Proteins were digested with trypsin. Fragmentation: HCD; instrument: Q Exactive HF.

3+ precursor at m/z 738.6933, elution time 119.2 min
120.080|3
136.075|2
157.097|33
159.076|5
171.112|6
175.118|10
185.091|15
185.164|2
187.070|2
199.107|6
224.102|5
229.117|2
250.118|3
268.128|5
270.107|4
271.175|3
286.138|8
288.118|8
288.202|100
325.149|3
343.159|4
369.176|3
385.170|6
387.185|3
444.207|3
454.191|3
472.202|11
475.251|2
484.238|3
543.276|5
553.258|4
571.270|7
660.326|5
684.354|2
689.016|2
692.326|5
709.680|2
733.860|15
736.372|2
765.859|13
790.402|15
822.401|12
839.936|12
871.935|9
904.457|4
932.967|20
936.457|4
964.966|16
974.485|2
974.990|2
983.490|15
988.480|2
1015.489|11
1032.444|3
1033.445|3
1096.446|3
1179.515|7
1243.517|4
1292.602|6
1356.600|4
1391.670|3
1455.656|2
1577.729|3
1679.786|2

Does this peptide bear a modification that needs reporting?
Yes, this peptide has oxidation on M13.

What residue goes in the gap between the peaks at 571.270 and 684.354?
The observed gap, 113.084, agrees with the residue mass of leucine or isoleucine (L/I), 113.084.

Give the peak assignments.
120.080,imm. F
157.097,a2
159.076,int TG
171.112,int PT-CO
175.118,y1
185.091,b2
187.070,int GE
199.107,int PT
229.117,int EV
268.128,b3-H2O
270.107,int TGE-H2O
271.175,y2-NH3
286.138,b3
288.118,int TGE
288.202,y2
325.149,b4-H2O
343.159,b4
385.170,int PTGE
387.185,int TGEV
444.207,a5
454.191,b5-H2O
472.202,b5
484.238,int PTGEV
543.276,a6
553.258,b6-H2O
571.270,b6
660.326,y11-CH4SO++
684.354,b7
692.326,y11++
709.680,y18+++
733.860,y12-CH4SO++
736.372,y5
765.859,y12++
790.402,y13-CH4SO++
822.401,y13++
839.936,y14-CH4SO++
871.935,y14++
904.457,y15-CH4SO++
932.967,y16-CH4SO++
936.457,y15++
964.966,y16++
983.490,y17-CH4SO++
1015.489,y17++

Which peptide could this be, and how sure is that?
SPTGEVIFGGETM[+15.9949]RFWDLR
Certainty: confident